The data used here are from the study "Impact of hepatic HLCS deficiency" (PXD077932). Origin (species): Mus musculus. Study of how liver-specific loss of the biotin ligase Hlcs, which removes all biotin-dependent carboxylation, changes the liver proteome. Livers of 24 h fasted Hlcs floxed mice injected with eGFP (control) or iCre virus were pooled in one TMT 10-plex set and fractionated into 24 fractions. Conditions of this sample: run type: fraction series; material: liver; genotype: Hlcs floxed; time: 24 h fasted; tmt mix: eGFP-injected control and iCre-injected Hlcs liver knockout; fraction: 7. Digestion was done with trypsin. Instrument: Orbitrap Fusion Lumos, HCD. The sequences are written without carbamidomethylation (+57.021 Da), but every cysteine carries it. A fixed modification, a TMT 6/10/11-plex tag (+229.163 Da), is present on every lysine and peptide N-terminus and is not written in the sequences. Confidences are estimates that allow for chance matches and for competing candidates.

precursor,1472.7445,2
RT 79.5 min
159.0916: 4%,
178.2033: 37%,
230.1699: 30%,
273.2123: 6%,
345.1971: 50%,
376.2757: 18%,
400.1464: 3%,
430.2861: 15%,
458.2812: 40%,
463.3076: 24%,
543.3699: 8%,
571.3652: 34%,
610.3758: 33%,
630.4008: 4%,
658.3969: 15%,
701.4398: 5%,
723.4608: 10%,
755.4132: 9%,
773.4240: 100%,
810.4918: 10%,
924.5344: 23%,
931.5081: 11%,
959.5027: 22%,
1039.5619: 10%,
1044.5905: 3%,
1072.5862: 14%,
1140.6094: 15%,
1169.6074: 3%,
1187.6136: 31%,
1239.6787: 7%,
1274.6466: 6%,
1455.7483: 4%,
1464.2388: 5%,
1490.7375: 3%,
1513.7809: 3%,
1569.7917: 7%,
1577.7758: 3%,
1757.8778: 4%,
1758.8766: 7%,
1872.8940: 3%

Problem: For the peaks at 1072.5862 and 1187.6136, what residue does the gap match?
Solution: With a residue mass of 115.0269, aspartate (D) matches the gap of 115.0274.

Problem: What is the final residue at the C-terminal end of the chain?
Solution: Lysine (K).

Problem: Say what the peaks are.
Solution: 376.2757 = y1 +K | 463.3076 = y2 +S | 610.3758 = y3 +F | 723.4608 = y4 +I | 810.4918 = y5 +S | 924.5344 = y6 +N | 1039.5619 = y7 +D | 1140.6094 = y8 +T | 1239.6787 = y9 +V | 1455.7483 = y11 +SE | 1569.7917 = y13 +GG | 1757.8778 = y15 +ST | 1872.8940 = y16 +D | 345.1971 = b1 +D | 458.2812 = b2 +L | 571.3652 = b3 +L | 658.3969 = b4 +S | 773.4240 = b5 +D | 959.5027 = b6 +W | 1072.5862 = b7 +L | 1187.6136 = b8 +D | 1274.6466 = b9 +S | 755.4132 = b5-H2O | 1169.6074 = b8-H2O | 430.2861 = a2 | 543.3699 = a3 | 630.4008 = a4 | 931.5081 = a6 | 1044.5905 = a7 | 1464.2388 = prec-NH3++ | 159.0916 = imm(W) | 230.1699 = intact tag | 1758.8766 = y15 M+1

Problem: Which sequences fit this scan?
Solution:
1. DLLSDWLDSTGGSEVTDNSIFSK [99%]

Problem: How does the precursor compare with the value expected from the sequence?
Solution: The calculated m/z is 1472.7450, so the error is -0.4 ppm.

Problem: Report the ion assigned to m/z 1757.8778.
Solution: The signal at m/z 1757.8778 corresponds to y15, namely the last 15 residues (STGGSEVTDNSIFSK), charge 1+.

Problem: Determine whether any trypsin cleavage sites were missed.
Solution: None were missed.